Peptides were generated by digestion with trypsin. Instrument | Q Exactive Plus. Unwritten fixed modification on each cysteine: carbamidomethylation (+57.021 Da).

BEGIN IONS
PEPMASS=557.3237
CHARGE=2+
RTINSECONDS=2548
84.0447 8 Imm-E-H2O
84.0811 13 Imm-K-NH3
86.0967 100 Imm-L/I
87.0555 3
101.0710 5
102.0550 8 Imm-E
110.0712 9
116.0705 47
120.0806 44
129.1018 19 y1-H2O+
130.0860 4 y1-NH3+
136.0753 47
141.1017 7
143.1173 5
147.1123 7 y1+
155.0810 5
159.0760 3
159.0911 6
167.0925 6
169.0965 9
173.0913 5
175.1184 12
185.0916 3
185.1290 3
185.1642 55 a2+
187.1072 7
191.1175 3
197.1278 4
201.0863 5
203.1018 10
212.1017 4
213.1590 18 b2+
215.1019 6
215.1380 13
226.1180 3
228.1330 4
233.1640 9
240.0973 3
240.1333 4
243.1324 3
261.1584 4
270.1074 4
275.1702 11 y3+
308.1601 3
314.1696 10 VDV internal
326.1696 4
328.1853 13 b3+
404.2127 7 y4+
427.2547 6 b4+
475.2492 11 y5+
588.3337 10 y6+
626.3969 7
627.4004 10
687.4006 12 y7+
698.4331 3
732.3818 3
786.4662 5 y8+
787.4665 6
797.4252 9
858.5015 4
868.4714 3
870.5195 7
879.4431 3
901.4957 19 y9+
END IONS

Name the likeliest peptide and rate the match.
LVDVVLAEGAK
Confidence: 90%
Other candidates: nothing close

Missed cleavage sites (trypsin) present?
Zero.

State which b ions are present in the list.
b2, b3 and b4.